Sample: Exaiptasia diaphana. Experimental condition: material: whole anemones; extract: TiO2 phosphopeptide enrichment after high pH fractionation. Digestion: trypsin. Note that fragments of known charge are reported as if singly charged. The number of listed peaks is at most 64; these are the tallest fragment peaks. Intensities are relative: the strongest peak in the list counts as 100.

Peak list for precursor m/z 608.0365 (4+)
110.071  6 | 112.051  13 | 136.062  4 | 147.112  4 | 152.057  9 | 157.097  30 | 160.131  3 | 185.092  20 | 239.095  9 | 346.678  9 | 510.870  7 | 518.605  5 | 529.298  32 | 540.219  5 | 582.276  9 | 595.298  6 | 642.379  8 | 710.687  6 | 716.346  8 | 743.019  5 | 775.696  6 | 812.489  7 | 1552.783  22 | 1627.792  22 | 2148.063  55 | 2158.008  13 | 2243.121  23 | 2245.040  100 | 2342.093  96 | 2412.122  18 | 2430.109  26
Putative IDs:
* SPSGRPQS[Phospho]PGGYNHDGLLPPSTK	0.45
* SPS[Phospho]GRPQSPGGYNHDGLLPPSTK	0.30
* S[Phospho]PSGRPQSPGGYNHDGLLPPSTK	0.05
* SPSGRPQSPGGY[Phospho]NHDGLLPPSTK	0.05
Too few site-determining ions to place the modification firmly.
Organism: Exaiptasia diaphana
Observed mass: 2428.117 Da
Assigned peaks, assuming the first: 147.11 -> y1 | 529.30 -> y5 | 642.38 -> y6 | 812.49 -> y8 | 1552.78 -> y15 | 2158.01 -> y20 | 2245.04 -> y21 | 2342.09 -> y22 | 185.09 -> b2 | 346.68 -> b7-18^2 | 157.10 -> a2 | 110.07 -> H immonium